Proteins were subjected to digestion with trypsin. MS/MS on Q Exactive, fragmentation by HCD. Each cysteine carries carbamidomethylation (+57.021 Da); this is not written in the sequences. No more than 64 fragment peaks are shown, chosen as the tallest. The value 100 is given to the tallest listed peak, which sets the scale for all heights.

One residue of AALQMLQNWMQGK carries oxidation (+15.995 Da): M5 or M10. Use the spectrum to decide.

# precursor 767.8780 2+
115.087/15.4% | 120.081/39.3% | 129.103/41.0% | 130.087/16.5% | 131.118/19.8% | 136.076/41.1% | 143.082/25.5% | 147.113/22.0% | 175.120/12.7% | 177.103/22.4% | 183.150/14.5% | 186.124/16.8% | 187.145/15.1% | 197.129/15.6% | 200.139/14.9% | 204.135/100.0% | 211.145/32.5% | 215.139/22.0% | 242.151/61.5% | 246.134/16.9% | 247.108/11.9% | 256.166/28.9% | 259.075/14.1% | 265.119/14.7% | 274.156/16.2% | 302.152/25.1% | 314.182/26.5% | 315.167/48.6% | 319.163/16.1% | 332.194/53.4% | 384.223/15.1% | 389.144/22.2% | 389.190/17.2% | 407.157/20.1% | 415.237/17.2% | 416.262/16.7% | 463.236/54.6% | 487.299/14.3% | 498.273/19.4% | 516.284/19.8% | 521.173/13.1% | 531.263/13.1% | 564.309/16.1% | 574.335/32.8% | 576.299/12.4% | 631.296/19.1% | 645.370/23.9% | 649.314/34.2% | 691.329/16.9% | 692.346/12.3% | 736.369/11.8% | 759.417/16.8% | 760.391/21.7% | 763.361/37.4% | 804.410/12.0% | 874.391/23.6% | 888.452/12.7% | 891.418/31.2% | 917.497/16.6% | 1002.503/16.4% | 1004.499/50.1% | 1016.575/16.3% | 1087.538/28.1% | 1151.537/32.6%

Judged by y4 at 463.236, y6 at 763.361 and y8 at 1004.499, the fit is to M5 and not to M10. AALQM[Oxidation]LQNWMQGK, with M5 as the site.

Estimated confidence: 99%
Identified fragments:
115.087 → a2
129.103 → y1-H2O
130.087 → y1-NH3
143.082 → b2
147.113 → y1
186.124 → y2-H2O
204.135 → y2
256.166 → b3
314.182 → y3-H2O
315.167 → y3-NH3
332.194 → y3
384.223 → b4
463.236 → y4
531.263 → b5
649.314 → y5
763.361 → y6
874.391 → y7-NH3
891.418 → y7
1004.499 → y8
1087.538 → y9-CH4SO
1151.537 → y9